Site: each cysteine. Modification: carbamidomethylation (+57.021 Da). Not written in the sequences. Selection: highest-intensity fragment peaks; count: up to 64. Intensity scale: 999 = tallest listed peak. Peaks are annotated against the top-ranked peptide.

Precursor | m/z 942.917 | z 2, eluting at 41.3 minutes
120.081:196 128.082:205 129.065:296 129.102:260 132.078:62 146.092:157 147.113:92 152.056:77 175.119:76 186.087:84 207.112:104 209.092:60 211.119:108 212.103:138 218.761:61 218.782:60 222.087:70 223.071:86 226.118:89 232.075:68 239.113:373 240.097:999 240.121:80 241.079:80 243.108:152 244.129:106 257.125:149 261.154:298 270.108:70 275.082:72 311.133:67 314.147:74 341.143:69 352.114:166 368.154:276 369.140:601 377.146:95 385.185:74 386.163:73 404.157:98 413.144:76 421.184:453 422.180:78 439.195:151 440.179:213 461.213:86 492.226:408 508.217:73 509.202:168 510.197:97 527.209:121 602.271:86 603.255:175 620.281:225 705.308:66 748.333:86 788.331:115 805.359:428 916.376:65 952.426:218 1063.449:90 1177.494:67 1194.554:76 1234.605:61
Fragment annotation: 120.081 -> imm. F, 129.102 -> y1-H2O, 147.113 -> y1, 186.087 -> internal-GQ, 232.075 -> internal-AC, 239.113 -> b2-H2O, 240.097 -> b2-NH3, 243.108 -> internal-NQ, 244.129 -> y2-NH3, 257.125 -> b2, 261.154 -> y2, 275.082 -> internal-CN, 314.147 -> internal-GQQ, 368.154 -> b3-H2O, 369.140 -> b3-NH3, 385.185 -> internal-GQQA, 386.163 -> b3, 404.157 -> y3-NH3, 421.184 -> y3, 439.195 -> b4-H2O, 440.179 -> b4-NH3, 461.213 -> internal-QFGQ, 492.226 -> y4, 527.209 -> b5-NH3, 603.255 -> y5-NH3, 620.281 -> y5, 748.333 -> y6, 788.331 -> b7-NH3, 805.359 -> b7, 916.376 -> b8-NH3, 952.426 -> y8, 1063.449 -> b9-NH3, 1177.494 -> y10-NH3, 1194.554 -> y10
ID: QQEASFNQFGQQACNK (near certain)
Calculated mass: 1883.8221 Da
Explained intensity: 70%
Bonds covered: 11 of 15
Source protein: Exported protein (PMI0330, B4EUR2)
Location: 213-228
Species: Proteus mirabilis
Observed mass: 1883.819 Da
Residues whose order the peaks leave open: A4-F6, F9-G10

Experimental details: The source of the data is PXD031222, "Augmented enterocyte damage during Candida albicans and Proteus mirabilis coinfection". The study's record names Candida albicans and Proteus mirabilis HI4320. Conditions of this sample: strain: HI4320; medium: KBM cell culture medium; treatment: none (unconditioned medium); time: 5 h. Enzymatic digestion was performed using trypsin. Mass spectrometer used: Q Exactive HF.